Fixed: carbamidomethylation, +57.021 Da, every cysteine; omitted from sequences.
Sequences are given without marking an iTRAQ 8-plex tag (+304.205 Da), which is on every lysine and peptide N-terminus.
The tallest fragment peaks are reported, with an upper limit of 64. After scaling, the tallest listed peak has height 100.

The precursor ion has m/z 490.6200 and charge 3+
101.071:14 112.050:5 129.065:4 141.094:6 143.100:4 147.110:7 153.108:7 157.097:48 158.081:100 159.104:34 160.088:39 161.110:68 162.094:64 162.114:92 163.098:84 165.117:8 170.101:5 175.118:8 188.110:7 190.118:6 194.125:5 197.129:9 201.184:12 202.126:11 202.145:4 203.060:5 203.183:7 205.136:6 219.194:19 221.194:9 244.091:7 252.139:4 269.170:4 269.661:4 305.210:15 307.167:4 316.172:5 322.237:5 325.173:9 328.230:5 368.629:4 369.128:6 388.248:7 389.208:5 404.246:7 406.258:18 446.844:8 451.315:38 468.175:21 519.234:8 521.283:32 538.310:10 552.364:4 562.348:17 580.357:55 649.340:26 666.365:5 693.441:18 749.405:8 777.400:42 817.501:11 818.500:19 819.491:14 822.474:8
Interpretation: TDQQIEK [0.99]
PTMs: only the fixed ones
Molecular formula: C49[13C]14H108N16[15N]2O21
Mass error: +2.4 ppm
Backbone bonds with an ion: 6 of 6
Taxon: Phaeodactylum tricornutum
Termini: one end was not made by the enzyme
Identified fragments: imm Q at 101.071, whole tag at 305.210, b1 at 406.258, y1 at 451.315, b2 at 521.283, y2-H2O at 562.348, y2 at 580.357, b3 at 649.340, y3 at 693.441, a4 at 749.405, b4 at 777.400

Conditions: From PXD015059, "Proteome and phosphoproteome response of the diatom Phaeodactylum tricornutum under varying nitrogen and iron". The biological source of the sample is Phaeodactylum tricornutum. Conditions of this sample: material: cells. Digestion enzyme: trypsin. The experiment used LTQ Orbitrap Velos as its mass spectrometer.